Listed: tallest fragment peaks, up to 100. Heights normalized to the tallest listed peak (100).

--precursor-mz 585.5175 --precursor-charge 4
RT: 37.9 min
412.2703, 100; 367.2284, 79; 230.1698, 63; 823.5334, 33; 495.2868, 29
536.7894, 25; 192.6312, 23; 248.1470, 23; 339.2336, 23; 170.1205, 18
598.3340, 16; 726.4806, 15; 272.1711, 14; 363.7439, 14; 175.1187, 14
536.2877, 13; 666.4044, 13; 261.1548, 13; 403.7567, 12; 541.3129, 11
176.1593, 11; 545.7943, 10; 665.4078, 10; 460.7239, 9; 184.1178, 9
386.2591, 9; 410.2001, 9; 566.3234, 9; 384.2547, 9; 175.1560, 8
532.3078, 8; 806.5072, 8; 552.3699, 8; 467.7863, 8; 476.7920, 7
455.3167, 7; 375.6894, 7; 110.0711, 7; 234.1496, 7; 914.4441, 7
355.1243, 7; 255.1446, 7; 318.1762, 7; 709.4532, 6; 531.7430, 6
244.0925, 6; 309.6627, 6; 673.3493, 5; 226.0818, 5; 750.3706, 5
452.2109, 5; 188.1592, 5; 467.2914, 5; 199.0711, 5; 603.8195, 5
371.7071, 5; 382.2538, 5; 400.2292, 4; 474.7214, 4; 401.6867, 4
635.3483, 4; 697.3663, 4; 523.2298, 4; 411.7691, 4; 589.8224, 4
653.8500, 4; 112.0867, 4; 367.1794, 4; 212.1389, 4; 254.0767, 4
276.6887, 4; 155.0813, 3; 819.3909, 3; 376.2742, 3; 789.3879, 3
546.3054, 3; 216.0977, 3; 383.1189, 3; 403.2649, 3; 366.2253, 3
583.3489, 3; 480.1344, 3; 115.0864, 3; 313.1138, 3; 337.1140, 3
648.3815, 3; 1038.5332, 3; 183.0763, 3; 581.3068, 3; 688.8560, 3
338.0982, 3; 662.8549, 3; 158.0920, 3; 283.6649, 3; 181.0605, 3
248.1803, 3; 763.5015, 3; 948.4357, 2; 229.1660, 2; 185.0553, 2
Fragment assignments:
m/z 175.1187: y1 +R
m/z 272.1711: y2 +P
m/z 726.4806: y4 +PK(tmt)
m/z 363.7439: y4^2
m/z 823.5334: y5 +P
m/z 412.2703: y5^2
m/z 476.7920: y6^2 +E
m/z 541.3129: y7^2 +E
m/z 598.3340: y8^2 +N
m/z 662.8549: y9^2 +E
m/z 367.2284: b1 +(tmt)-H
m/z 184.1178: b1^2
m/z 495.2868: b2 +Q
m/z 248.1470: b2^2
m/z 566.3234: b3 +A
m/z 283.6649: b3^2
m/z 158.0920: y1-NH3
m/z 255.1446: y2-NH3
m/z 709.4532: y4-NH3
m/z 806.5072: y5-NH3
m/z 403.7567: y5-NH3^2
m/z 467.7863: y6-H2O^2
m/z 532.3078: y7-H2O^2
m/z 589.8224: y8-NH3^2
m/z 653.8500: y9-H2O^2
m/z 697.3663: y10-H3PO4^2
m/z 635.3483: b4-H3PO4
m/z 318.1762: b4-H3PO4^2
m/z 750.3706: b5-H3PO4
m/z 375.6894: b5-H3PO4^2
m/z 339.2336: a1
m/z 467.2914: a2
m/z 216.0977: internal EN-CO
m/z 226.0818: internal EN-H2O
m/z 244.0925: internal EN
m/z 455.3167: internal PK(tmt)
m/z 552.3699: internal PPK(tmt)
m/z 110.0711: H immonium
m/z 112.0867: R-NH3 immonium
m/z 230.1698: intact tag
Matches:
1. (tmt)-HQAS(ph)DS(ph)ENEEPPK(tmt)PR (0.99)
PTMs: a TMT 6/10/11-plex tag on the N-terminus, phosphorylation on S4, phosphorylation on S6 and a TMT 6/10/11-plex tag on K13
Calculated mass: 2338.0398 Da
Protein match: Protein IWS1 homolog (IWS1, Q96ST2)
Residues: 193-207
Neutral mass: 2338.041 Da
Stretches of unproven order: S4-S6, P12-K13

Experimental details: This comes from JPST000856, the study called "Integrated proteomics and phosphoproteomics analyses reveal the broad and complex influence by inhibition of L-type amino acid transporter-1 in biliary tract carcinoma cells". Organism(s): Homo sapiens. Conditions of this sample: strain: KKU-213; material: biliary tract cancer cells; extract: IMAC phosphopeptide enrichment. Digestion of the proteins employed trypsin. The instrument in this experiment was Q Exactive.